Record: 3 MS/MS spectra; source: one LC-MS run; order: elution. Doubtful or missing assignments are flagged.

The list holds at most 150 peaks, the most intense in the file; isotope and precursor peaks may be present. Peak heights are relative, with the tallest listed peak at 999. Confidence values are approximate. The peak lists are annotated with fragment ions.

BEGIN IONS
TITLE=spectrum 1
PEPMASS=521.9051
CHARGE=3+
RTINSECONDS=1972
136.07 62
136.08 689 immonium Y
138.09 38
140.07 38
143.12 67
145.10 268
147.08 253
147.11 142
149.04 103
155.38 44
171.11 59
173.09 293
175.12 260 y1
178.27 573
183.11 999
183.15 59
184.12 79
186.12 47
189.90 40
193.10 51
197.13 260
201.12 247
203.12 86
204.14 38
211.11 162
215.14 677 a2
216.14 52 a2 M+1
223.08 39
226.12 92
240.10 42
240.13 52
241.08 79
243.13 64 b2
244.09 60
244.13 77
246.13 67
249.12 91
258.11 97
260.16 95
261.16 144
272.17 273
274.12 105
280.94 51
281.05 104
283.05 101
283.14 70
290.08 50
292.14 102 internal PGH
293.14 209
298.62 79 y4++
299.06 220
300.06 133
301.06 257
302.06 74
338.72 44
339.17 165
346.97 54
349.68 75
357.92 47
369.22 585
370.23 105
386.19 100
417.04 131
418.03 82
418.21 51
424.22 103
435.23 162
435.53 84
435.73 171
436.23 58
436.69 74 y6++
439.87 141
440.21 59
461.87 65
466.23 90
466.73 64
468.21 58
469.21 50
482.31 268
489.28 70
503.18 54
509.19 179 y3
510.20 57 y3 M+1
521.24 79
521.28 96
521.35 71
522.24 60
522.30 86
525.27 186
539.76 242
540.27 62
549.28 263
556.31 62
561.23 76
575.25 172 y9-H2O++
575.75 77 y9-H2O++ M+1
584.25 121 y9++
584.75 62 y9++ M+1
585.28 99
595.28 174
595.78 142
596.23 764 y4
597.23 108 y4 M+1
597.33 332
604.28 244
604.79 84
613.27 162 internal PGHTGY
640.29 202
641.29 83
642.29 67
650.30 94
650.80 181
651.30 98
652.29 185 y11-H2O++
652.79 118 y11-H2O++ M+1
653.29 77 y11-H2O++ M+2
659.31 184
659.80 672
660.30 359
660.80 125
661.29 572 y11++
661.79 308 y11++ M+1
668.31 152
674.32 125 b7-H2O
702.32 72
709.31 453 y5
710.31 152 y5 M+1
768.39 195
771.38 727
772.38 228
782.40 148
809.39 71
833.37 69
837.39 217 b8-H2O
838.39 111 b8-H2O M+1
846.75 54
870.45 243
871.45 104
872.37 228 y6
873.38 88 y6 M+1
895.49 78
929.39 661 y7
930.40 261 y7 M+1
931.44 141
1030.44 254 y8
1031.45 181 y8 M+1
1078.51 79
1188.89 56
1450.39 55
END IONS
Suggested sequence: ELPGHTGYLSC(+71.04)C(+57.02)R
Est. probability: 90%
Share of listed intensity explained: 32%

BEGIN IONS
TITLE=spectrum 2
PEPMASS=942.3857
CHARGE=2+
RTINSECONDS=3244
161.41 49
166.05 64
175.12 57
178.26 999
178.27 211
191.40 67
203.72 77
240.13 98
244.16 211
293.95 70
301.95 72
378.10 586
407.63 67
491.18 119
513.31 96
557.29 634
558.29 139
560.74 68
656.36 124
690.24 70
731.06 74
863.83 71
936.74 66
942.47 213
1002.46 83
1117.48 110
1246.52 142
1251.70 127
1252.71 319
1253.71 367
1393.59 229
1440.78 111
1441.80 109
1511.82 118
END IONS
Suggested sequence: no confident match

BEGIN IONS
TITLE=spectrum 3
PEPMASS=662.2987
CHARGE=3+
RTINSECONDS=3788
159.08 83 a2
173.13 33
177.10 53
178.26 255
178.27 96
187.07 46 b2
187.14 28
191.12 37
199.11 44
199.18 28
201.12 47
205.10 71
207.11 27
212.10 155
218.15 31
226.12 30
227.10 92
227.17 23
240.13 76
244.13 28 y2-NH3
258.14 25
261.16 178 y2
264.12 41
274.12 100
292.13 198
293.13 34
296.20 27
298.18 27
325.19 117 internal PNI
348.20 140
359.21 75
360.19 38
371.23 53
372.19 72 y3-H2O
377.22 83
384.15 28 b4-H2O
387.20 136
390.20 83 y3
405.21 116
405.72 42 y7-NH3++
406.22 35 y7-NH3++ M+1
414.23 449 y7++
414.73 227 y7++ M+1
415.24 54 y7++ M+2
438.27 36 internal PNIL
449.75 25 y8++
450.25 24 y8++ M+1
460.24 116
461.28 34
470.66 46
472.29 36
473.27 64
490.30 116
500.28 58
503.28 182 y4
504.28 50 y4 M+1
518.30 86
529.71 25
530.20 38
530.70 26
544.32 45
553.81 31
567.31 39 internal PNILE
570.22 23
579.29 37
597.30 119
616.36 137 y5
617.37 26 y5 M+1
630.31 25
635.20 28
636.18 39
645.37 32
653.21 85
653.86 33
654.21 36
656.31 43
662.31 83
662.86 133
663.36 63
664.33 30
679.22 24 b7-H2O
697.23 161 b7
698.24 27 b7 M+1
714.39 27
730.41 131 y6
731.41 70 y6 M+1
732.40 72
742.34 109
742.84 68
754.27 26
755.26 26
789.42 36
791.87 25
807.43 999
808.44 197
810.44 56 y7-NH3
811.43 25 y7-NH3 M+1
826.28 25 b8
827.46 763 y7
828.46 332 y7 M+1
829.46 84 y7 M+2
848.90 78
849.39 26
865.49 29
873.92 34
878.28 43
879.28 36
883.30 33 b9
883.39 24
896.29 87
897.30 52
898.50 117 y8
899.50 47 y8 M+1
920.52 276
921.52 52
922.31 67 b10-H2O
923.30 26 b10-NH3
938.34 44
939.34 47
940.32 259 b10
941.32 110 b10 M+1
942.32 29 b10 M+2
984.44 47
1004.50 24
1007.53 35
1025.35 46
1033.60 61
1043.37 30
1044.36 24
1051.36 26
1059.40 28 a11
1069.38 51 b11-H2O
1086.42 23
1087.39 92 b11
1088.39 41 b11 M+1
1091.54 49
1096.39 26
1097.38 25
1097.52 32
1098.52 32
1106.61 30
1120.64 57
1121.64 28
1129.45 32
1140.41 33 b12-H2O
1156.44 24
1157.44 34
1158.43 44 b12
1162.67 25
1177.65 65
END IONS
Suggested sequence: DATNVGDEGGFAPNILENK with an aluminium ion in place of three protons (+23.958 Da) (unlocalised)
Est. probability: 90%

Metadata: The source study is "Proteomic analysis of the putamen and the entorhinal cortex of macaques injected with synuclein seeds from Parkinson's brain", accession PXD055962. Experimental condition: organism: Papio (baboon). The sample was digested using trypsin. Instrument: Orbitrap Fusion Lumos (fragmentation by HCD).